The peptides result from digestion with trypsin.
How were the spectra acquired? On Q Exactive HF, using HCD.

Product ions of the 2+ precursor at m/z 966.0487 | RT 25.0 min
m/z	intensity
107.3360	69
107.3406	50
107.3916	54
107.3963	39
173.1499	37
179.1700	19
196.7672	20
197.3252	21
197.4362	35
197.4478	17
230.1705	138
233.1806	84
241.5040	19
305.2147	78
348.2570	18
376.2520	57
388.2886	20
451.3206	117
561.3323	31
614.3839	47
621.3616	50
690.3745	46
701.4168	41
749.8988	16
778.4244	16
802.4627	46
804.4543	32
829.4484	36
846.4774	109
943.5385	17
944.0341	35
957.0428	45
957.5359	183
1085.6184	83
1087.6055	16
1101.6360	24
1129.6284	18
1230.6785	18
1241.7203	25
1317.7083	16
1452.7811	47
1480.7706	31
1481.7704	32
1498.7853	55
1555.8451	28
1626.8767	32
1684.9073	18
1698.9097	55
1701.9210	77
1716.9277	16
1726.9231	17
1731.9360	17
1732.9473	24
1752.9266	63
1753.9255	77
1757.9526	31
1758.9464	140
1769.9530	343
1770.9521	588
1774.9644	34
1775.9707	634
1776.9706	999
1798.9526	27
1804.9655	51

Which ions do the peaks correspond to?
957.5359 parent-NH3(2+), 451.3206 y1, 846.4774 b5, 1085.6184 y7, 305.2147 intact tag, 376.2520 b1, 621.3616 y8(2+), 1452.7811 a11, 614.3839 y2, 690.3745 b4, 802.4627 y4, 957.0428 parent-H2O(2+), 701.4168 y3, 829.4484 b5-NH3, 1481.7704 b11 13C, 561.3323 b3, 1480.7706 b11, 1555.8451 y11, 1241.7203 y8, 1101.6360 a8, 348.2570 a1, 1129.6284 b8, 1230.6785 b9, 1317.7083 b10, 778.4244 y11(2+)

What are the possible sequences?
1) [TMTpro]-AGQERPSVTSYK[TMTpro] [secure]

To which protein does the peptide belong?
Anaphase-promoting complex subunit 7 (ANAPC7, Q9UJX3), residues 148 to 159.